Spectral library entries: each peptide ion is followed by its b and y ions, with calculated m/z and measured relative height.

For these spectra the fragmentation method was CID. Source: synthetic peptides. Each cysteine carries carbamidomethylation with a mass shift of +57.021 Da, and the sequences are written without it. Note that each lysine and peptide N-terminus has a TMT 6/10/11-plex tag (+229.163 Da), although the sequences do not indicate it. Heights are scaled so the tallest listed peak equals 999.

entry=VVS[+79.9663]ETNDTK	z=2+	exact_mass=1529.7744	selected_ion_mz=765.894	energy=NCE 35
329.239=220 [b1];376.276=160 [y1];428.307=200 [b2];468.745=20 [y6++];477.323=999 [y2];552.245=30 [y7++]
592.350=110 [y3];595.305=40 [b3];706.393=190 [y4];724.348=90 [b4];807.441=220 [y5];825.396=10 [b5]
936.484=260 [y6];939.439=50 [b6];1054.466=350 [b7];1103.482=100 [y7];1155.513=20 [b8];1202.550=70 [y8]

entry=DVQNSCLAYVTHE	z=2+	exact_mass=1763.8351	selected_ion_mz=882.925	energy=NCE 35
285.119=200 [y2];345.197=170 [b1];386.167=330 [y3];416.714=20 [y7++];444.266=80 [b2];485.235=140 [y4]
572.324=150 [b3];648.299=260 [y5];686.367=150 [b4];719.336=120 [y6];773.399=160 [b5];809.398=250 [b12++]
832.420=80 [y7];933.430=200 [b6];992.451=40 [y8];1046.514=360 [b7];1079.483=60 [y9];1117.551=949 [b8]
1193.526=60 [y10];1280.614=669 [b9];1321.584=40 [y11];1379.683=999 [b10];1420.653=70 [y12];1480.730=589 [b11]

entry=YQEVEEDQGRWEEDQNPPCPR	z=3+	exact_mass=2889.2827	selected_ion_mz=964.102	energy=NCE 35
393.234=51 [b1];521.292=26 [b2];529.255=26 [y4];626.308=269 [y5];650.335=102 [b3];732.352=102 [b10++]
740.351=64 [y6];749.403=77 [b4];792.355=26 [y12++];820.865=26 [y13++];825.391=51 [b11++];868.409=551 [y7]
878.446=166 [b5];884.895=563 [y14++];889.913=141 [b12++];942.408=448 [y15++];954.434=154 [b13++];983.436=64 [y8]
1007.488=218 [b6];1011.948=999 [b14++];1071.451=13 [y17++];1075.977=51 [b15++];1112.479=90 [y9];1120.985=90 [y18++]
1122.515=743 [b7];1132.998=487 [b16++];1181.525=26 [b17++];1185.506=38 [y19++];1241.521=154 [y10];1249.536=51 [y20++]
1250.574=38 [b8];1307.595=26 [b9];1310.066=51 [b19++];1358.593=64 [b20++];1427.601=90 [y11];1768.782=38 [y14]

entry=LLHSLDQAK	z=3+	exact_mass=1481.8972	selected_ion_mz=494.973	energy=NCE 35
288.189=20 [y3++];297.202=100 [b3++];340.718=260 [b4++];343.254=20 [b1];345.703=20 [y4++];376.276=350 [y1]
397.260=70 [b5++];402.245=10 [y5++];445.761=120 [y6++];447.313=400 [y2];454.774=999 [b6++];456.338=170 [b2]
518.803=420 [b7++];554.322=300 [b8++];575.371=320 [y3];593.397=170 [b3];680.429=50 [b4];690.398=310 [y4]
793.513=20 [b5];803.482=40 [y5];890.514=20 [y6];908.540=30 [b6]

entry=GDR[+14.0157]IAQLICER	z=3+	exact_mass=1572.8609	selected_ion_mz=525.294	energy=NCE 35
175.119=190 [y1];287.192=220 [b1];289.142=30 [y4++];304.162=70 [y2];343.213=40 [b4++];345.684=30 [y5++]
378.732=90 [b5++];402.219=320 [b2];409.713=20 [y6++];442.761=220 [b6++];445.232=30 [y7++];464.192=300 [y3]
499.303=539 [b7++];501.774=240 [y8++];555.845=589 [b8++];572.335=30 [b3];577.276=390 [y4];586.832=569 [y9++]
635.861=490 [b9++];644.346=50 [y10++];685.419=50 [b4];690.360=290 [y5];700.382=999 [b10++];756.457=20 [b5]
818.419=150 [y6];884.515=20 [b6];889.456=130 [y7];997.599=50 [b7];1002.540=70 [y8];1110.683=30 [b8]

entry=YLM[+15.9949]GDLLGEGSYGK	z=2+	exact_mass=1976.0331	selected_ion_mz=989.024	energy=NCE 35
376.276=80 [y1];393.234=170 [b1];433.297=100 [y2];506.318=130 [b2];596.361=100 [y3];634.340=10 [y10++]
653.353=60 [b3];683.393=80 [y4];710.374=30 [b4];740.414=470 [y5];825.401=569 [b5];869.457=140 [y6]
926.478=699 [y7];938.485=170 [b6];1039.562=250 [y8];1051.570=200 [b7];1108.591=60 [b8];1152.646=999 [y9]
1237.634=190 [b9];1267.673=20 [y10];1294.655=50 [b10];1324.695=220 [y11];1381.687=20 [b11];1471.730=60 [y12]
1544.750=20 [b12];1584.814=60 [y13];1601.772=40 [b13]

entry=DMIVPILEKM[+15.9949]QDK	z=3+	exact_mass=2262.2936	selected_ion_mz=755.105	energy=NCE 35
345.197=400 [b1];376.276=999 [y1];476.238=200 [b2];562.331=200 [y5++];589.322=400 [b3];683.394=400 [y7++]
688.390=799 [b4];739.936=200 [y8++];788.463=599 [y9++];837.997=200 [y10++];944.520=999 [b12++];960.059=200 [y12++]